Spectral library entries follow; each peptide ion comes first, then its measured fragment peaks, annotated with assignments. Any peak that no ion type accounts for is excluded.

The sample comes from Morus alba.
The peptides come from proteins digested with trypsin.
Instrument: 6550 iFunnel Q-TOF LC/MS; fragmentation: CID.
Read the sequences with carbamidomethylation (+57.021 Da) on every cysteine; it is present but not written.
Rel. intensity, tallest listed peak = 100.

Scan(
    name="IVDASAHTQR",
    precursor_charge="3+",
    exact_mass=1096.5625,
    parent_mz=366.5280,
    mzs=[699.356, 682.314, 541.281, 492.741, 443.213, 404.225, 385.697, 350.178, 328.180, 213.159, 185.163, 86.096, 72.080],
    intensities=[7, 8, 4, 51, 74, 9, 11, 14, 5, 13, 65, 100, 19],
    annotation=["y6", "y6-NH3", "y4", "y9 2+", "y8 2+", "y3", "y7 2+", "y6 2+", "b3", "b2", "a2", "imm(L/I)", "imm(V)"]
)
Assignment confidence: confident, 99%

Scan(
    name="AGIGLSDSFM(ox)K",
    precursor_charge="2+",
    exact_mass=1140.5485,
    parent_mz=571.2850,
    mzs=[900.412, 825.385, 730.307, 666.303, 643.269, 562.769, 535.764, 507.247, 481.271, 412.251, 384.261, 299.171, 130.086, 120.081, 86.095],
    intensities=[35, 7, 30, 11, 10, 11, 7, 20, 8, 8, 11, 21, 7, 11, 100],
    annotation=["y8", "y7-H2O", "y6", "y6-CH4SO", "y5", "p-NH3 2+", "y10 2+", "y9 2+", "b6-H2O", "b5", "a5", "b4", "y1-NH3", "imm(F)", "imm(L/I)"]
)
Assignment confidence: confident, 98%

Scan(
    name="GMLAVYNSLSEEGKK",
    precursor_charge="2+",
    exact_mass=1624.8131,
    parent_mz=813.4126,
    mzs=[1324.670, 1253.636, 1154.555, 991.490, 877.457, 804.906, 804.420, 790.411, 662.833, 569.261, 373.184, 345.193, 302.152, 189.066, 147.110],
    intensities=[36, 54, 87, 59, 43, 98, 66, 36, 38, 78, 88, 57, 97, 100, 43],
    annotation=["y12", "y11", "y10", "y9", "y8", "p-NH3 2+", "p-H2O 2+", "y7", "y12 2+", "y10-NH3 2+", "b4", "a4", "b3", "b2", "y1"]
)
Assignment confidence: confident, 99%

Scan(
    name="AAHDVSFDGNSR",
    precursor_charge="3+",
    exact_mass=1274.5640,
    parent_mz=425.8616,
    mzs=[710.322, 695.315, 581.268, 563.258, 548.242, 530.230, 494.239, 433.217, 422.181, 420.187, 395.160, 376.189, 348.162, 280.137, 265.618, 253.092, 175.119, 120.080, 110.070, 88.040, 72.080, 60.043],
    intensities=[4, 6, 32, 20, 41, 15, 12, 46, 11, 22, 23, 7, 8, 5, 6, 9, 8, 100, 7, 14, 24, 9],
    annotation=["b7-H2O", "y6", "b6", "b6-H2O", "y5", "y5-H2O", "b5", "y4", "b8 2+", "p-NH3 3+", "b4", "y3", "y6 2+", "b3", "y5-H2O 2+", "internal-HD", "y1", "imm(F)", "imm(H)", "imm(D)", "imm(V)", "imm(S)"]
)
Assignment confidence: confident, 99%

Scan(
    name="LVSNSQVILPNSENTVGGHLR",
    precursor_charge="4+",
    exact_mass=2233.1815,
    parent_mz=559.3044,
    mzs=[1069.540, 853.465, 841.476, 824.453, 753.896, 739.418, 728.389, 711.374, 697.364, 688.351, 640.818, 632.306, 629.324, 612.300, 592.295, 583.781, 539.299, 535.273, 427.556, 418.719, 315.166, 213.159, 212.101, 185.164, 86.096, 84.043, 72.080, 70.064],
    intensities=[3, 3, 7, 3, 4, 3, 15, 4, 8, 4, 74, 7, 16, 6, 4, 4, 20, 5, 11, 3, 5, 9, 8, 20, 100, 5, 35, 11],
    annotation=["y10", "y8", "b8", "b8-NH3", "y14 2+", "y7", "b7", "b7-NH3", "y13 2+", "y13-H2O 2+", "y12 2+", "y12-NH3 2+", "b6", "b6-NH3", "y11 2+", "y11-NH3 2+", "y5", "y10 2+", "y12 3+", "y8-NH3 2+", "internal-SQV", "b2", "internal-PN", "a2", "imm(L/I)", "imm(E-H2O)", "imm(V)", "imm(P)"]
)
Assignment confidence: confident, 99%